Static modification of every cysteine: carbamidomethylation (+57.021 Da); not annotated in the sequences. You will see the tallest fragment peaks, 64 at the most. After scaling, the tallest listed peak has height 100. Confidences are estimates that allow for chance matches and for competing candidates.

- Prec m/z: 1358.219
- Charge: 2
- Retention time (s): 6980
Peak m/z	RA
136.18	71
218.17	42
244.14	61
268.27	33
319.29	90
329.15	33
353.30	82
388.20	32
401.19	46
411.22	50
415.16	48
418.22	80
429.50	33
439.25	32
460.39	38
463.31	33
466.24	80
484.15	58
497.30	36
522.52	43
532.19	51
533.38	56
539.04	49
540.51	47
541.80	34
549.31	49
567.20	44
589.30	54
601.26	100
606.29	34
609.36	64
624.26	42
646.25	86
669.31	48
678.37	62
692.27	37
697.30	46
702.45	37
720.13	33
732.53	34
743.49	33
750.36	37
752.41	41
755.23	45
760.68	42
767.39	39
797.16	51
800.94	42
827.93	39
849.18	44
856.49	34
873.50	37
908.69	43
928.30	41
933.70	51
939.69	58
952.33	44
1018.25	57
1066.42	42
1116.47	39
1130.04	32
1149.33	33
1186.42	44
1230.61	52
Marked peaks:
244.14 a3
319.29 y3
418.22 y4
532.19 b5
533.38 y5
646.25 y6 or b6
873.50 b8
1116.47 y10
1149.33 y21(2+)
1230.61 y11
Assignment: LTGFLNNITLGELVNNQEVLDVSGR
Confidence in the match: 90%
Modifications: none | Calculated monoisotopic mass: 2714.4239 Da | Intensity explained: 19% | Bond coverage: 8 of 24 | Neutral mass: 2714.423 Da

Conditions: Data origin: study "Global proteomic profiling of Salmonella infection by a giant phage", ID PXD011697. Experimental condition: organism: Salmonella enterica serovar Typhimurium; material: cells; medium: M9CA medium with glucose. Protease for the digest: trypsin. For these measurements the instrument was Orbitrap Fusion Lumos. Low-resolution MS/MS; allow 0.5 m/z on fragment masses.